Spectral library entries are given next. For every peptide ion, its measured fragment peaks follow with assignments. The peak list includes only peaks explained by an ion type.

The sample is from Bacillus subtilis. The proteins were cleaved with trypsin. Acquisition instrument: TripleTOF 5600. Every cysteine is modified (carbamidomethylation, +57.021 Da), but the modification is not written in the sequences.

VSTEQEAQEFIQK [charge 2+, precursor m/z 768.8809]
peak 120.081 15 immonium F
peak 129.102 100 y1-H2O
peak 130.087 63 y1-NH3
peak 147.113 50 y1
peak 159.113 21 a2
peak 203.102 23 int. TE-CO
peak 213.088 26 int. TE-H2O
peak 231.098 14 int. TE
peak 240.098 44 int. EQ-H2O
peak 257.161 43 y2-H2O
peak 258.108 51 int. EQ
peak 258.145 98 y2-NH3
peak 270.144 40 b3-H2O
peak 275.172 49 y2
peak 311.137 15 int. QEA-H2O
peak 329.145 25 int. QEA
peak 388.256 38 y3
peak 535.325 48 y4
peak 664.359 39 y5
peak 863.459 44 y7
peak 992.515 18 y8
Conf.: 99%